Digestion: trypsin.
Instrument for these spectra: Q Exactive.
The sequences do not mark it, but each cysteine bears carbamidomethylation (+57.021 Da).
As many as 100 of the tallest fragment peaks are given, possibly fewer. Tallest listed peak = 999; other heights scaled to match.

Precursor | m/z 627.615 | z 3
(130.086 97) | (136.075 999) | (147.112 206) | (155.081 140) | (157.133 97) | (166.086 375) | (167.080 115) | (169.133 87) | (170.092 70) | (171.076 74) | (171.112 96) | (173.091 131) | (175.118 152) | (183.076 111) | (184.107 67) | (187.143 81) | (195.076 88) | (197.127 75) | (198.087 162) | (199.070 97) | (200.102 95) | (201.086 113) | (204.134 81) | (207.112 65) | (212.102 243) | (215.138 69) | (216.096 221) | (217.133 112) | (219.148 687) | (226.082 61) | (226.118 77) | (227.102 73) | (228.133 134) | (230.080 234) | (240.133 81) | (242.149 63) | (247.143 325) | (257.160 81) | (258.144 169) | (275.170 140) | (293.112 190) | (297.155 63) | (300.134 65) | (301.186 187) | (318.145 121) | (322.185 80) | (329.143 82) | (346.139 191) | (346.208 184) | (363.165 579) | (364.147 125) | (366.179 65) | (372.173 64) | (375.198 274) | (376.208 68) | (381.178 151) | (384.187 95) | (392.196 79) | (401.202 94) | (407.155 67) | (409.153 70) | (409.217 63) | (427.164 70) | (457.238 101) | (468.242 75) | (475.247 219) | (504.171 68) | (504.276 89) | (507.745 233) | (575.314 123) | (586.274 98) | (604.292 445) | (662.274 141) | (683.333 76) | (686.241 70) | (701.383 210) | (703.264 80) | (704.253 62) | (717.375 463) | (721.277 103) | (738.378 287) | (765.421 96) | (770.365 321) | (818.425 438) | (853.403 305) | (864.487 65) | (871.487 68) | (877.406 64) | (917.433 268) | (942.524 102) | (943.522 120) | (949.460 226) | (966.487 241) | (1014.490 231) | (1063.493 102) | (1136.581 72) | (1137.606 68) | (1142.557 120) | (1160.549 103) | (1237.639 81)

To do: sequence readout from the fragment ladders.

For precursor m/z 627.615 and charge 3+: neutral mass 1879.823 Da.

y series, read from the C-terminus, beginning at water plus a proton (19.018):
y1 147.112: +128.094 = K
y2 275.170: +128.058 = Q
y3 346.208: +71.038 = A
y4 475.247: +129.039 = E
y5 604.292: +129.045 = E
y6 717.375: +113.083 = L/I
y7 818.425: +101.050 = T
y8 949.460: +131.035 = M
y9 1063.493: +114.033 = N
y10 1160.549: +97.056 = P
From the last y ion up to MH+: 720.28 = an unresolved gap

b fragments, read from the N-terminus, starting with one proton (1.007):
b2 201.086: +200.079 = a gap consistent with A + E
b3 364.147: +163.061 = Y
b? 721.277: +357.130 = an unresolved gap

The steps fix [gap 200.079]Y[gap 357.130]PNMTLEEAQK, where a mass stands for residues that they leave open. L is written for L/I.

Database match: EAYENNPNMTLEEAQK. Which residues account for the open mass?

EA weighs 200.080, for the gap of 200.079.
ENN weighs 357.128, for the gap of 357.130.
Total: 1879.826 Da calculated, 1879.823 Da from the precursor.

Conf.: 99%
Labelled peaks: {"y1": 147.112, "y2": 275.170, "y3": 346.208, "y4": 475.247, "y5": 604.292, "y6": 717.375, "y7": 818.425, "y8": 949.460, "y9": 1063.493, "y10": 1160.549, "b2": 201.086, "b3": 364.147, "b6": 721.277, "y1-NH3": 130.086, "y2-H2O": 257.160, "y2-NH3": 258.144, "y4-H2O": 457.238, "y5-H2O": 586.274, "y7-NH3++": 401.202, "y10-H2O": 1142.557, "b2-H2O": 183.076, "b3-H2O": 346.139, "b6-H2O": 703.264, "b6-NH3": 704.253, "a2": 173.091, "internal EAQ": 329.143, "internal LEE": 372.173, "internal YEN": 407.155, "immonium Y": 136.075}
Likely interfering peptide: AIHSPHTGIIDYAEVTR (3+, m/z 627.33): y1 175.118, b3 322.185, b4 409.217, y4 504.276, y5 575.314, y6 738.378, y7 853.403, y8 966.487, y11 1237.639